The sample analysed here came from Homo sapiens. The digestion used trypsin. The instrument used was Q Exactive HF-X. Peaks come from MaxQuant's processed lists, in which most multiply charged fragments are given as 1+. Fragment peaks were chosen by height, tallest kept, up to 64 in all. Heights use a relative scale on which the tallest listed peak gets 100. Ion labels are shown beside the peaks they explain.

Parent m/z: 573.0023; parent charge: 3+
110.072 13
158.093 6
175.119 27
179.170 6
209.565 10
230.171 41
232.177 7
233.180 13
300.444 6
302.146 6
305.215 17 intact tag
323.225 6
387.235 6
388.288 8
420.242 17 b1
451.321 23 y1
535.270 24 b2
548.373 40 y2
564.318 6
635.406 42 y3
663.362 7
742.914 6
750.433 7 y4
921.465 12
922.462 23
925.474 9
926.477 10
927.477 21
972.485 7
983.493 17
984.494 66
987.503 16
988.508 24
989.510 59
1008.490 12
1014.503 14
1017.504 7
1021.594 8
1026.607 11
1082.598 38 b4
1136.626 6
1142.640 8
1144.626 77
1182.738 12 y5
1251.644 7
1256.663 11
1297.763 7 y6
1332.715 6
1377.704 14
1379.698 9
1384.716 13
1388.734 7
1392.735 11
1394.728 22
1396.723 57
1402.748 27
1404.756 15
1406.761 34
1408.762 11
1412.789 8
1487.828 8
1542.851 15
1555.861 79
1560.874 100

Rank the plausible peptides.
1. [+304.2071]-DDK[+304.2071]DSPK[+304.2071], probability 99%

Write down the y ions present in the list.
y1, y2, y3, y4, y5 and y6.

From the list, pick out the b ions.
b1, b2 and b4.

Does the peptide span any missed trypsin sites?
The sequence shows 1: after K3.

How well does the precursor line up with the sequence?
The theoretical m/z is 573.0031, which gives an error of -1.4 ppm.